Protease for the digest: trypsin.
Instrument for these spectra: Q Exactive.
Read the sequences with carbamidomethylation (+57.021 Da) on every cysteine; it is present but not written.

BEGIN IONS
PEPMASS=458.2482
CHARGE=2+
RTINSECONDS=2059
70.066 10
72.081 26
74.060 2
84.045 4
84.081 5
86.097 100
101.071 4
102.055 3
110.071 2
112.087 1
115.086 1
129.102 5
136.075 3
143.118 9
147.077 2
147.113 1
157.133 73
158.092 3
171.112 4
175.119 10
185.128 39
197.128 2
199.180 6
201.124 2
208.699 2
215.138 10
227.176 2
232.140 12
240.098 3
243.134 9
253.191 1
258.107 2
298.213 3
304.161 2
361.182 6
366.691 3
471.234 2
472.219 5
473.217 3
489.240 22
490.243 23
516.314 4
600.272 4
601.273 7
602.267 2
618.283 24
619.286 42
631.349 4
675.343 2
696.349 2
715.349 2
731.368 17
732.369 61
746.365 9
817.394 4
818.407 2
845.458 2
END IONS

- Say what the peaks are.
  86.097 is L/I immonium, 157.133 is a2, 185.128 is b2, 618.283 is y5, 489.240 is y4, 731.368 is y6, 232.140 is y2, 175.119 is y1, 215.138 is internal LE-CO, 243.134 is internal LE, 199.180 is internal LL-CO, 361.182 is y3, 472.219 is y4-NH3, 84.045 is E-H2O immonium, 600.272 is y5-H2O, 101.071 is Q immonium, 102.055 is E immonium, 298.213 is b3, 158.092 is y1-NH3, 240.098 is internal EQ-H2O, 471.234 is y4-H2O, 227.176 is internal LL, 258.107 is internal EQ, 112.087 is R-NH3 immonium

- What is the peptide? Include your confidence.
  ALLEQEGR
Confidence in the match: 0.99
Runners-up: none close